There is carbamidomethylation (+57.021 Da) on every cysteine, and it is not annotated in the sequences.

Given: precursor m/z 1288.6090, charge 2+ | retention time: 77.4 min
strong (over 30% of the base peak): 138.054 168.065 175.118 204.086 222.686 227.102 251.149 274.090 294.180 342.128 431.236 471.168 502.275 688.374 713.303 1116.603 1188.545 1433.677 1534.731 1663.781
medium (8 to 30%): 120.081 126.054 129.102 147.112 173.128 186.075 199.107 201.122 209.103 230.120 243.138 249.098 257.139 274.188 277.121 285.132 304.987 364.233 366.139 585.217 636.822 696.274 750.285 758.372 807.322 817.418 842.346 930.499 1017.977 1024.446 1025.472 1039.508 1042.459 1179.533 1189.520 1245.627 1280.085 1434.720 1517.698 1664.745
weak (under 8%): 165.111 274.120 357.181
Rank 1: SLPEDENKETGMESVIESVAHFK (0.99)
Modifications: none | Calculated mass: 2575.2112 Da | Precursor error: -3.0 ppm | Matched intensity: 51% | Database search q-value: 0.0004 | Source protein: E3 ubiquitin-protein ligase UBR2 (Ubr2, Q6WKZ8) | Location: 799-821 | Protein's organism: Mus musculus | Measured neutral mass: 2575.203 Da | Stretches of unproven order: S1-L2, P3-D5, E6-K8, G11-M12, S14-V15, S18-V19
Matched peaks:
m/z 120.081: imm F
m/z 129.102: y1-H2O
m/z 147.112: y1
m/z 173.128: a2
m/z 201.122: b2
m/z 294.180: y2
m/z 342.128: int. PED
m/z 431.236: y3
m/z 471.168: int. PEDE
m/z 502.275: y4
m/z 688.374: y6
m/z 713.303: int. PEDENK
m/z 817.418: y7
m/z 930.499: y8
m/z 1017.977: y18²⁺
m/z 1024.446: b9-H2O
m/z 1042.459: b9
m/z 1116.603: y10
m/z 1179.533: y21-H2O²⁺
m/z 1188.545: y21²⁺
m/z 1245.627: y11
m/z 1280.085: p-NH3²⁺
m/z 1433.677: y13
m/z 1517.698: y14-NH3
m/z 1534.731: y14
m/z 1663.781: y15

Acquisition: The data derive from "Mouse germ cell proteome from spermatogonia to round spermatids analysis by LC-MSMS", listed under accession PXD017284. The sample was taken from Mus musculus. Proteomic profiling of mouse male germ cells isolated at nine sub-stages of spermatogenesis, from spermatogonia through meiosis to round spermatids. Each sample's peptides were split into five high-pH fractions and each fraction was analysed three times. The sample: material: male germ cells; fraction: fraction 1. The proteins were cleaved with trypsin. Instrument and fragmentation method: Q Exactive HF, HCD.